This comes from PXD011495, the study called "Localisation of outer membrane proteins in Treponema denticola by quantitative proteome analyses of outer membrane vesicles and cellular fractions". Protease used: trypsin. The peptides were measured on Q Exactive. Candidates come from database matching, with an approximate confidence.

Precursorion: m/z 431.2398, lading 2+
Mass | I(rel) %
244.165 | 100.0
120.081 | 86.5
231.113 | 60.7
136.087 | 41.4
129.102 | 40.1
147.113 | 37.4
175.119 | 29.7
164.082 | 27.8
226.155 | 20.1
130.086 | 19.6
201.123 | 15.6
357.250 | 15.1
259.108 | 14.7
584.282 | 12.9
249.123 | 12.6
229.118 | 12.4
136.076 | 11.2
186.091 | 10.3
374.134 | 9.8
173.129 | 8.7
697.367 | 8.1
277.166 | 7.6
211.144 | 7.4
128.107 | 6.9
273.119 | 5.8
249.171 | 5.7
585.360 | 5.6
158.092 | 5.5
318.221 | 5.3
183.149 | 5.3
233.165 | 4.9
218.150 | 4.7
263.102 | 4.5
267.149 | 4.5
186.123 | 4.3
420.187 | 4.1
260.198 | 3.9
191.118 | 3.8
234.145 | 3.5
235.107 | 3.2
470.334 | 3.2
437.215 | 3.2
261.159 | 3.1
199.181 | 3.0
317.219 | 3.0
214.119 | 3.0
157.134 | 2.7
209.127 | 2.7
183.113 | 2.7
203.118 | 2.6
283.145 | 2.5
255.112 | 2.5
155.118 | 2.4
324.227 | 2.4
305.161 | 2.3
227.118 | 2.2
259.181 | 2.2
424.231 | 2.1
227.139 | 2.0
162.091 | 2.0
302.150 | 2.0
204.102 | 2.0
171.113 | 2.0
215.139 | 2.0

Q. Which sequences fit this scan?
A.
  EFDLLPK	very high, 98%

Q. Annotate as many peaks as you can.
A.
120.081 Imm-F
129.102 y1-H2O
130.086 y1-NH3
147.113 y1
183.149 internal LP-CO
201.123 internal DL-CO
211.144 internal LP
226.155 y2-H2O
227.139 y2-NH3
229.118 internal DL
235.107 internal FD-CO
244.165 y2
249.123 a2
259.108 b2-H2O
263.102 internal FD
324.227 internal LLP
357.250 y3
374.134 b3-H2O
470.334 y4
585.360 y5

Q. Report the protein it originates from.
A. Membrane protein, putative (TDE_0962, Q73P37), residues 627 to 633.

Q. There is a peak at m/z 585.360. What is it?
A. The signal at m/z 585.360 is annotated y5: the last 5 residues (DLLPK), charge 1+.